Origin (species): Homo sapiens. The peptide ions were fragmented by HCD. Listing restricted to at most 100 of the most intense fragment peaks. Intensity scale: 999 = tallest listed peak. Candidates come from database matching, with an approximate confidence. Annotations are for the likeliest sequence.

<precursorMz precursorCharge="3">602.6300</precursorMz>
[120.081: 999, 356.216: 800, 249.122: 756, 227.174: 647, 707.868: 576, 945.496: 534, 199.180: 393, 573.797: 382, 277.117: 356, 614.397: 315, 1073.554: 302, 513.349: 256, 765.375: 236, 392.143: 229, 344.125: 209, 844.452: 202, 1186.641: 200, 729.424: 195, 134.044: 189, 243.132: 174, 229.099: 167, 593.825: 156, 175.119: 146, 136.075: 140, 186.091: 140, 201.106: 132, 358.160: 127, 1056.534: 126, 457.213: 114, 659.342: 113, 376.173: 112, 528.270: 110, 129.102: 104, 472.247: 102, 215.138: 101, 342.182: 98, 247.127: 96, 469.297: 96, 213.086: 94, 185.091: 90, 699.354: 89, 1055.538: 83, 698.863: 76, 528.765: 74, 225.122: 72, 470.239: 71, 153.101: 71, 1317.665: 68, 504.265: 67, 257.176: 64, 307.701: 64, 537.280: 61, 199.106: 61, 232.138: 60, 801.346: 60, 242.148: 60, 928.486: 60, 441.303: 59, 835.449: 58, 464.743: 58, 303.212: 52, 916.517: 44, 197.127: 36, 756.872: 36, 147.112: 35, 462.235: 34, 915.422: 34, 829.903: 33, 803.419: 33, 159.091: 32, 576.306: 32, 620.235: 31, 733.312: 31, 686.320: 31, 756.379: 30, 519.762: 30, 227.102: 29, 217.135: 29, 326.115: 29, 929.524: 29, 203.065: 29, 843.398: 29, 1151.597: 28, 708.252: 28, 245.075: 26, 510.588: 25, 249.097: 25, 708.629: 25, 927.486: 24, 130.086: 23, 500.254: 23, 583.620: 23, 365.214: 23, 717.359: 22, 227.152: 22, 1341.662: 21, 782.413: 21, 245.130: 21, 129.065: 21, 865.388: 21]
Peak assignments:
ion	m/z
y1 +R	175.119
y2 +K	303.212
y4 +PI	513.349
y4++	257.176
y5 +T	614.397
y5++	307.701
y6 +D	729.424
y6++	365.214
y7 +D	844.452
y8 +T	945.496
y9 +Q	1073.554
y9++	537.280
y10 +L	1186.641
y10++	593.825
y11 +M	1317.665
y11++	659.342
y12++ +P	707.868
y12+++	472.247
y13++ +D	765.375
y13+++	510.588
y14++ +E	829.903
b2 +FE	277.117
b3 +D	392.143
b5 +PM	620.235
b6 +L	733.312
y8-H2O	927.486
y8-NH3++	464.743
y9-H2O	1055.538
y9-NH3	1056.534
y9-H2O++	528.270
y9-NH3++	528.765
y12-H2O++	698.863
y12-NH3++	699.354
y13-H2O++	756.379
y13-NH3++	756.872
a2	249.122
DP-CO internal	185.091
TP internal	199.106
PM-CO internal	201.106
DP internal	213.086
ML-CO internal	217.135
PM internal	229.099
LQ internal	242.148
ED internal	245.075
ML internal	245.130
PML internal	342.182
DPM internal	344.125
DPML internal	457.213
PMLQ internal	470.239
immonium F	120.081
Candidate sequences: {"FEDPMLQTDDTPIKR": 0.99}
Mods: none
Calculated mass: 1804.8665 Da
Precursor error: +0.9 ppm
Bonds covered: 13 of 14
Species: Homo sapiens
Order not shown by the fragments: P12-I13